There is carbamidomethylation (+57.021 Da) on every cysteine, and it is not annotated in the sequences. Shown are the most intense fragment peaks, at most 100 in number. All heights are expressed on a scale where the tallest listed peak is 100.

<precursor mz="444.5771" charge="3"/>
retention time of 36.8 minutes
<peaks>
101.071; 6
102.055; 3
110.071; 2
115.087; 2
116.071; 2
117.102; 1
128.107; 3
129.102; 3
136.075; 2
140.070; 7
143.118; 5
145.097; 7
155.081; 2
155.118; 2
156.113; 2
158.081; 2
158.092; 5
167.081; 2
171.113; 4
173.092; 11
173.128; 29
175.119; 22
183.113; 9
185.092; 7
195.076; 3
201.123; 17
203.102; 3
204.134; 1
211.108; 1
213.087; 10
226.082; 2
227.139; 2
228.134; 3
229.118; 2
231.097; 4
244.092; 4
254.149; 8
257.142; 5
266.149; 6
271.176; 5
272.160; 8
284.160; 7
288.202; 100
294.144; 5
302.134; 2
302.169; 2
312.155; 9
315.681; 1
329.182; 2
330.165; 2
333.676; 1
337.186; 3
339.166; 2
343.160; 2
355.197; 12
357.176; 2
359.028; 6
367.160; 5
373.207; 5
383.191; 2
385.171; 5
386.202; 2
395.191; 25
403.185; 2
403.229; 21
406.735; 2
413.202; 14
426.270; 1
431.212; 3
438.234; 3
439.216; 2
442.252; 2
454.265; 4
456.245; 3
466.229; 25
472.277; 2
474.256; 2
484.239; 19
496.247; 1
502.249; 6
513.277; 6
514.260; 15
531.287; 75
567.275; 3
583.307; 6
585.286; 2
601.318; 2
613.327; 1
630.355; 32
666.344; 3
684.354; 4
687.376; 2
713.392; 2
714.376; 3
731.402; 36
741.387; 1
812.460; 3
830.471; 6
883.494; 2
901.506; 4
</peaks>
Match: ETVTAVTVQDLR
ID confidence: very strong, 99%
PTMs: none | Formula: C56H98N16O21 | Calculated mass: 1330.7092 Da | Precursor error: +0.2 ppm | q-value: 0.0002 | Organism: Homo sapiens | Precursor neutral mass: 1330.709 Da
Peaks accounted for: 175.119 = y1; 288.202 = y2; 403.229 = y3; 531.287 = y4; 266.149 = y4++; 630.355 = y5; 315.681 = y5++; 731.402 = y6; 830.471 = y7; 901.506 = y8; 231.097 = b2; 330.165 = b3; 431.212 = b4; 502.249 = b5; 601.318 = b6; 158.092 = y1-NH3; 271.176 = y2-NH3; 386.202 = y3-NH3; 513.277 = y4-H2O; 514.260 = y4-NH3; 257.142 = y4-H2O++; 613.327 = y5-NH3; 713.392 = y6-H2O; 714.376 = y6-NH3; 812.460 = y7-H2O; 406.735 = y7-H2O++; 883.494 = y8-H2O; 442.252 = y8-H2O++; 213.087 = b2-H2O; 312.155 = b3-H2O; 413.202 = b4-H2O; 484.239 = b5-H2O; 583.307 = b6-H2O; 684.354 = b7-H2O; 102.055 = a1; 203.102 = a2; 302.169 = a3; 474.256 = a5; 143.118 = internal AV-CO; 145.097 = internal TA-CO; 155.081 = internal TA-H2O; 171.113 = internal AV; 173.092 = internal TA; 173.128 = internal TV-CO; 183.113 = internal TV-H2O; 201.123 = internal TV; 228.134 = internal VQ; 229.118 = internal DL; 244.092 = internal QD; 254.149 = internal VTA-H2O; 272.160 = internal VTA; 329.182 = internal TVQ; 343.160 = internal VQD; 357.176 = internal QDL; 373.207 = internal TVTA; 456.245 = internal VQDL; 101.071 = Imm-Q

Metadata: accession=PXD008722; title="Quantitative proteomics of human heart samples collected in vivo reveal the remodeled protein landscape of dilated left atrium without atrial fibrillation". Source species: Homo sapiens. The sample: material: right atrium biopsy; clinical group: mitral valve regurgitation; fraction: 11. The proteins underwent trypsin digestion. Instrument: Q Exactive, HCD.